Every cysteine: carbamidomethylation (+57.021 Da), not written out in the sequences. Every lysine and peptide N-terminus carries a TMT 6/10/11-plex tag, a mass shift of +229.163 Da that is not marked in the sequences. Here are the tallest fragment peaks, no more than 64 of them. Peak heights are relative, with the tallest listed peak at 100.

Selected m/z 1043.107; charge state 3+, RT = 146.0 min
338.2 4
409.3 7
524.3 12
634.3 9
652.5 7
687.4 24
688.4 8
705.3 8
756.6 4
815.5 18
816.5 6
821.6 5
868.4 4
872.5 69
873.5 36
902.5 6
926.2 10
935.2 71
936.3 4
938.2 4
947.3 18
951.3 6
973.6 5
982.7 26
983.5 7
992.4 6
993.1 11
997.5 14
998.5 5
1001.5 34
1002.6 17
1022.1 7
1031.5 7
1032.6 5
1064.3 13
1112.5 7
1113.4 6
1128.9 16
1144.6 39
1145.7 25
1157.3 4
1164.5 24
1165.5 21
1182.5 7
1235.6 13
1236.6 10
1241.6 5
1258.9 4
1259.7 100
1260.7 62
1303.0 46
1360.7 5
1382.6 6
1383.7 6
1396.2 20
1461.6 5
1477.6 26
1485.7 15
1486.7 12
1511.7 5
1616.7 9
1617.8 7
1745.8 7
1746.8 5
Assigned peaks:
338.2: y2 +YR
409.3: y3 +A
524.3: y4 +D
687.4: y5 +Y
872.5: y7 +GQ
1001.5: y8 +E
1164.5: y9 +Y
1235.6: y10 +A
1382.6: y11 +M(+15.99)
1511.7: y12 +E
756.6: y12++
935.2: y15++ +PEM
992.4: y16++ +D
652.5: b4
902.5: b6 +YS
1031.5: b7 +E
1144.6: b8 +L
1259.7: b9 +D
1485.7: b11 +PE
1616.7: b12 +M
1745.8: b13 +E
947.3: b14++ +M(+15.99)
982.7: b15++ +A
1064.3: b16++ +Y
1128.9: b17++ +E
1303.0: b20++ +GQY
1477.6: b23++ +DAY
926.2: y15-H2O++
634.3: b4-H2O
1241.6: b9-H2O
973.6: b15-H2O++
815.5: y6 or b5
688.4: y5 isotope
1002.6: y8 isotope
1032.6: b7 isotope
1145.7: b8 isotope
1165.5: y9 isotope
1236.6: y10 isotope
1260.7: b9 isotope
1383.7: y11 isotope
1486.7: b11 isotope
1617.8: b12 isotope
1746.8: b13 isotope
Proposed sequence: SGYDYSELDPEMEM(+15.99)AYEGQYDAYR
Est. probability: 0.99
Other candidates: none found
Mods: oxidation on M14 | Molecular formula: C133[13C]4H192N29[15N]O50S2 | Calculated monoisotopic mass: 3126.2950 Da | Explained intensity: 83% | Bonds covered: 17 of 23 | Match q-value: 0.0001 | From protein: A-kinase anchor protein 8-like (AKAP8L, Q9ULX6) | Species: Homo sapiens | Order taken from the database: S1-D4, Y5-S6, P10-E11, G18-Q19

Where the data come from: Species: Homo sapiens. Conditions of this sample: run type: fraction series; strain: Jurkat; material: cells; health: T-cell acute lymphoblastic leukemia cell line; time: 4 hours; tmt channels: vehicle (DMSO) x3, ALV1 1 µM, ALV2 1 µM; fraction: 14. The proteins underwent trypsin digestion. Measured on Orbitrap Fusion Lumos (CID). MS2 resolution: low (0.5 m/z tolerance).